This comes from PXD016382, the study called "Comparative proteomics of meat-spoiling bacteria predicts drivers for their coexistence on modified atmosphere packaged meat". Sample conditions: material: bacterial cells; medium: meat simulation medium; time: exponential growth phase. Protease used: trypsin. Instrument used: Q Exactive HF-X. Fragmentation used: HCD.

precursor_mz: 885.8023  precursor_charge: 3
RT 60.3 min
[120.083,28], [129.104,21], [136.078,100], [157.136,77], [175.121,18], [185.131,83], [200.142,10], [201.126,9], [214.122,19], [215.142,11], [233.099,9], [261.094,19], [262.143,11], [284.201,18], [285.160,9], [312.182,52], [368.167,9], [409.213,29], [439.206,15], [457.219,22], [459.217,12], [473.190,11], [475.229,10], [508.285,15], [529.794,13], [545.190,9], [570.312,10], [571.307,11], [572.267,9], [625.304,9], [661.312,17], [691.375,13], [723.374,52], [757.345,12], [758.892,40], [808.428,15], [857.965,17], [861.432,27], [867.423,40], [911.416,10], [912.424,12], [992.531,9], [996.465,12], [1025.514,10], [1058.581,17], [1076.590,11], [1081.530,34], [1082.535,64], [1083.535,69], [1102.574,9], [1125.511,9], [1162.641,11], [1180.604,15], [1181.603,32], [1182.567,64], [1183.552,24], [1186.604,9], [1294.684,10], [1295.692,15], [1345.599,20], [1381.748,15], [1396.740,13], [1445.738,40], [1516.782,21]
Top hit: AIVNADDEIVVAPVM(+15.99)QLSLSFDHR
Chance of being right: 0.99
Modified residues: oxidation on M15 | Chemical formula: C116H187N31O38S | Mass error: +17.9 ppm | Matched intensity: 38% | Bonds covered: 11 of 23 | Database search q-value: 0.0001 | Protein: Dihydrolipoamide acetyltransferase component of pyruvate dehydrogenase complex (RAK27_16750, A0AAW9K7Y3) | Observed mass: 2654.385 Da
Assigned peaks: [(175.121, "y1"), (312.182, "y2"), (661.312, "y5"), (861.432, "y7"), (1102.574, "y9"), (1445.738, "y12"), (723.374, "y12^2+"), (1516.782, "y13"), (758.892, "y13^2+"), (808.428, "y14^2+"), (857.965, "y15^2+"), (1186.604, "y21^2+"), (185.131, "b2"), (284.201, "b3"), (1381.748, "y12-CH4SO"), (691.375, "y12-CH4SO^2+"), (157.136, "a2"), (285.160, "int VNA"), (120.083, "imm F")]